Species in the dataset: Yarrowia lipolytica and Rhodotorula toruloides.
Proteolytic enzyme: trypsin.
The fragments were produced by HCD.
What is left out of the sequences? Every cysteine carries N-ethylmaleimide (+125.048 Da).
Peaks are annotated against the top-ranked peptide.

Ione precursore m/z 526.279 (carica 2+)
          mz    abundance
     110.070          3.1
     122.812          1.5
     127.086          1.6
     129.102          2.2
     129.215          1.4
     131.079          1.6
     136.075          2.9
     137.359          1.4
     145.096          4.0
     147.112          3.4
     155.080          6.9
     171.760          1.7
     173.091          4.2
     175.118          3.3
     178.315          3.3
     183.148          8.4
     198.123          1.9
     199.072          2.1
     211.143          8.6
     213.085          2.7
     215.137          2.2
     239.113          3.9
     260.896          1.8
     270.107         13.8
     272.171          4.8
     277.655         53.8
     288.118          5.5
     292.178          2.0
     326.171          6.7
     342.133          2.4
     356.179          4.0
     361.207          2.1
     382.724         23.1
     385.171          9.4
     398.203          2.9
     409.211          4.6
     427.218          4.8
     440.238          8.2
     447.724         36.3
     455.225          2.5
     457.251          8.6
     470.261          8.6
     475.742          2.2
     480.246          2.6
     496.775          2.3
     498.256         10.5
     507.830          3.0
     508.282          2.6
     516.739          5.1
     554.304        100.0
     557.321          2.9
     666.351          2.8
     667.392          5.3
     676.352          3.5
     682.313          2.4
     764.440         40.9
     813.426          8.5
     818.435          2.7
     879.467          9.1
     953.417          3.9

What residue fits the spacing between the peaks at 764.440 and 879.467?
The gap comes to 115.027. The residue that fits is aspartate (D), residue mass 115.027.

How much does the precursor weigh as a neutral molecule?
1050.543 Da = 2 × (m/z − 1.00728).

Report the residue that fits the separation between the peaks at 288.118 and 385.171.
A gap of 97.053 fits proline (P), residue mass 97.053.

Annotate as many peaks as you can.
- y1, 175.118
- y5, 457.251
- y6, 554.304
- y6^2, 277.655
- y7, 667.392
- y8, 764.440
- y8^2, 382.724
- y9, 879.467
- y9^2, 440.238
- b2, 173.091
- b3, 288.118
- b4, 385.171
- b5, 498.256
- b2-H2O, 155.080
- b3-H2O, 270.107
- b5-H2O, 480.246
- a2, 145.096
- a5, 470.261
- internal PL-CO, 183.148
- internal PL, 211.143
- internal DP, 213.085
- internal DPL, 326.171
- internal TDPL, 427.218

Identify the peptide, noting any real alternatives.
ATDPLPPAGGR (prob. 99%)

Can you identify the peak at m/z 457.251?
The peak at m/z 457.251 is y5: the last 5 residues (PAGGR), charge 1+.

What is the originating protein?
BY PROTMAP: gi|472582264|gb|EMS19960.1| SH3 domain protein [Rhodosporidium toruloides NP11] gi|647399630|emb|CDR44528.1| RHTO0S09e05622g1_1 [Rhodosporidium toruloides] (FGENESH: predicted gene_11.112, A0A0K3CMR4, Rhodotorula toruloides), residues 1229 to 1239.

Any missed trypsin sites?
Missed sites: 0.